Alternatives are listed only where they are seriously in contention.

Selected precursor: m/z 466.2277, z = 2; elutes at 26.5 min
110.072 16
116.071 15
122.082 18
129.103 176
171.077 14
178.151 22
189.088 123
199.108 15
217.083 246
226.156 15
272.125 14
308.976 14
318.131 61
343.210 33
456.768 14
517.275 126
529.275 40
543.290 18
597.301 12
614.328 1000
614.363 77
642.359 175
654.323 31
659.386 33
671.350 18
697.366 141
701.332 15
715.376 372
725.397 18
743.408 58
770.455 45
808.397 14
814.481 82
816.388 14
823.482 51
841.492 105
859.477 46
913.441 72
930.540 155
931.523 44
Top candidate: SETARPSSP
Confidence in the match: 99%
Mods: none
Molecular formula: C37H62N12O16
Calculated mass: 930.4407 Da
Explained intensity: 57%
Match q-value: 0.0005
From protein: Zinc finger BED domain-containing protein 4 (ZBED4, O75132)
Precursor neutral mass: 930.441 Da
Residues the ladder does not order: S1-E2, R5-S8
Fragment annotation:
110.072 16 [n/a]
116.071 15 [y1]
122.082 18 [n/a]
129.103 176 [n/a]
171.077 14 [n/a]
178.151 22 [n/a]
189.088 123 [a2]
199.108 15 [n/a]
217.083 246 [b2]
226.156 15 [n/a]
272.125 14 [y3-H2O]
308.976 14 [n/a]
318.131 61 [b3]
343.210 33 [n/a]
456.768 14 [n/a]
517.275 126 [n/a]
529.275 40 [n/a]
543.290 18 [y5]
597.301 12 [y6-NH3]
614.328 1000 [y6]
614.363 77 [n/a]
642.359 175 [n/a]
654.323 31 [n/a]
659.386 33 [n/a]
671.350 18 [n/a]
697.366 141 [y7-H2O]
701.332 15 [n/a]
715.376 372 [y7]
725.397 18 [n/a]
743.408 58 [n/a]
770.455 45 [n/a]
808.397 14 [n/a]
814.481 82 [n/a]
816.388 14 [b8]
823.482 51 [n/a]
841.492 105 [n/a]
859.477 46 [n/a]
913.441 72 [n/a]
930.540 155 [n/a]
931.523 44 [n/a]

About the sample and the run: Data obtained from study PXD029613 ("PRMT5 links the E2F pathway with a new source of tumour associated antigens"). The sample material stems from Homo sapiens. Experimental condition: strain: HCT116; material: colon cancer cells. Measurement was carried out with no protease digestion. The data come from Orbitrap Fusion Lumos.